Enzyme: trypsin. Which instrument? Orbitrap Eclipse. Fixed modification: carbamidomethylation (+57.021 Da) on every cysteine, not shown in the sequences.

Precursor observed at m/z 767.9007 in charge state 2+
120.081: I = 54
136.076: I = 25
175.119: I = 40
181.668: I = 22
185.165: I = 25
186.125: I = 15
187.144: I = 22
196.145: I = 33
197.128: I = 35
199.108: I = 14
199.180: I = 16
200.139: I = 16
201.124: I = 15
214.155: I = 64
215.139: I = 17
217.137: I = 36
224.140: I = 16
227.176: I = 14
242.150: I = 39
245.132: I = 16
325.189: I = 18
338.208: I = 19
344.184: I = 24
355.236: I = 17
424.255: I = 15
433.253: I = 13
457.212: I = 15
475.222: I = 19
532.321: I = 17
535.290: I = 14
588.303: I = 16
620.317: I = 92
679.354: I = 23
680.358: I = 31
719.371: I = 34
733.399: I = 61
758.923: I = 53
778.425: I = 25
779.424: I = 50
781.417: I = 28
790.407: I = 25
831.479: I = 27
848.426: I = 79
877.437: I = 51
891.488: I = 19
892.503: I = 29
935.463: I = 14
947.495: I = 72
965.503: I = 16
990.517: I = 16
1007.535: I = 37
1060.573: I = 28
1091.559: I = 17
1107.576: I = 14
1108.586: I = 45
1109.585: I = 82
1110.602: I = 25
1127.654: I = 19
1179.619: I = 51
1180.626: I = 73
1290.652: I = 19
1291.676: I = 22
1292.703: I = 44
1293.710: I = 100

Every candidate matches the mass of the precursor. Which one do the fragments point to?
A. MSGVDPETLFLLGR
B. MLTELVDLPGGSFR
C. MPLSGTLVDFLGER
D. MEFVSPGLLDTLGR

MLTELVDLPGGSFR, option B.

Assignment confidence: 99%
Assigned peaks: y1 175.119; y6 620.317; y7 733.399; y8 848.426; y9 947.495; y10 1060.573; b2 245.132; b4 475.222; b5 588.303; b4-H2O 457.212; a2 217.137; int LPGG 325.189; int LTE 344.184; Imm-F 120.081
Probable co-eluting peptide: QILATDIVTAFGQR/2 at m/z 766.93, with b2 242.150; b3 355.236; y6 679.354; y7 778.425; y10 1107.576